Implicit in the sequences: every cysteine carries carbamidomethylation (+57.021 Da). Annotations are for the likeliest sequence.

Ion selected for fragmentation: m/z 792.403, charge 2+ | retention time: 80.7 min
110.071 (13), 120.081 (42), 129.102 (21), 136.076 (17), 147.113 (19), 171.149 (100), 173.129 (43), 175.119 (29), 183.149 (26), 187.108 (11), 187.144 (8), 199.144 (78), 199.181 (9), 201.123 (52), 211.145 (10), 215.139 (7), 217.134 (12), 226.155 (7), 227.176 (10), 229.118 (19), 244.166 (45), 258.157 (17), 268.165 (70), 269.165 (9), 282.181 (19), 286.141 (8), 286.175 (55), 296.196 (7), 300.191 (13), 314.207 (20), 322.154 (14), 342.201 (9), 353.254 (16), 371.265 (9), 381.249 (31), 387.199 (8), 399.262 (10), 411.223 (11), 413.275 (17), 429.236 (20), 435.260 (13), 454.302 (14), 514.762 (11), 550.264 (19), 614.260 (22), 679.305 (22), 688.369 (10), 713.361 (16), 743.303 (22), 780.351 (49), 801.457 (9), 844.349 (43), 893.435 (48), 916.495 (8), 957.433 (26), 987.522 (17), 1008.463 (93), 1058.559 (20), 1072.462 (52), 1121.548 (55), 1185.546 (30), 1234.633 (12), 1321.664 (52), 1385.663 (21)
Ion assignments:
y1 175.119
y2 322.154
y4 614.260
y5 743.303
y6 844.349
y7 957.433
y8 1072.462
y9 1185.546
y11 1385.663
b2 199.144
b3 286.175
b4 399.262
y2-CH4SO 258.157
y3-CH4SO 387.199
y4-CH4SO 550.264
y5-CH4SO 679.305
y6-CH4SO 780.351
y7-CH4SO 893.435
y8-CH4SO 1008.463
y9-CH4SO 1121.548
y10-CH4SO 1234.633
y11-CH4SO 1321.664
b3-H2O 268.165
b4-H2O 381.249
a2 171.149
a4 371.265
int(VSL-H2O) 282.181
int(SLL-H2O) 296.196
int(VSL) 300.191
int(SLL) 314.207
int(LLD) 342.201
int(VSLL) 413.275
int(SLLD) 429.236
Imm-Y 136.076
Peptide: VVSLLDLTEYEM[+15.9949]R (prob. 99%)
Mods: oxidation on M12; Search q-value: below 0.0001; Protein match: Mucosa-associated lymphoid tissue lymphoma translocation protein 1 (MALT1, Q9UDY8); Position in protein: 380-392; Species: Homo sapiens; Neutral mass: 1582.791 Da

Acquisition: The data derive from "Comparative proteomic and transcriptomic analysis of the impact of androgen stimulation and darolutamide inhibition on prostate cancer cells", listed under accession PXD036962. This one is from Homo sapiens. Sample details: strain: VCaP; material: prostate cancer cell line. The proteins had been digested by trypsin. MS instrument: Q Exactive Plus | fragmentation: HCD.